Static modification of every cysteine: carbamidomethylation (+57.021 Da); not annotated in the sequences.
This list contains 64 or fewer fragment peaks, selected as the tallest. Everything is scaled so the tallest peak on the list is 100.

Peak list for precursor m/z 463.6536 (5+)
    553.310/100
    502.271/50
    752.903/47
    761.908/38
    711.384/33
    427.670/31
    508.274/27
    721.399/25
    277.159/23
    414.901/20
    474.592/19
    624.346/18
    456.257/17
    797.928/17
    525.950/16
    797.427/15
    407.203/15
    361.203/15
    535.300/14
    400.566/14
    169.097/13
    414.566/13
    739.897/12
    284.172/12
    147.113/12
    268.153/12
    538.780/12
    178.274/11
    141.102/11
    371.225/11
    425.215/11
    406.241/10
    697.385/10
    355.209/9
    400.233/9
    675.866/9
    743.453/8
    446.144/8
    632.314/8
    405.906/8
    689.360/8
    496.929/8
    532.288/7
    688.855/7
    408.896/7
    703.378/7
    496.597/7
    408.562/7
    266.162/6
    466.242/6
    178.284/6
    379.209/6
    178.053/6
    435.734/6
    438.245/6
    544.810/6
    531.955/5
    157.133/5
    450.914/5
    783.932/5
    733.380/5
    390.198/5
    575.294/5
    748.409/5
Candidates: {"KLEGGGERRGAPAAATAPAPTAHK": "90%"}
PTMs: none
Molecular formula: C98H164N34O31
Precursor mass error: +0.6 ppm
Intensity explained: 59%
Protein: Histone H1.10 (H1-10, Q92522)
Species: Homo sapiens
Observed mass: 2313.232 Da
Stretches of unproven order: K1-A14
Fragment annotation:
* 141.102 = internal-AP-CO
* 147.113 = y(1)
* 169.097 = internal-AP
* 266.162 = y(2)-H2O
* 268.153 = y(5)-H2O^2
* 277.159 = y(5)^2
* 284.172 = y(2)
* 355.209 = y(3)
* 361.203 = y(7)^2
* 407.203 = internal-PTAH
* 438.245 = y(4)-H2O
* 450.914 = b(14)^3
* 456.257 = y(4)
* 474.592 = b(15)^3
* 508.274 = b(16)^3
* 531.955 = b(17)^3
* 532.288 = b(17)^3 13C
* 535.300 = y(5)-H2O
* 553.310 = y(5)
* 575.294 = internal-PAPTAH
* 624.346 = y(6)
* 675.866 = b(14)^2
* 711.384 = b(15)^2
* 721.399 = y(7)
* 752.903 = b(16)-H2O^2
* 761.908 = b(16)^2
* 797.427 = b(17)^2
* 797.928 = b(17)^2 13C

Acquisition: The study covers Homo sapiens and Mus musculus. Proteolysis was carried out with trypsin. The mass spectrometer used was Orbitrap Fusion Lumos, with HCD as the fragmentation method.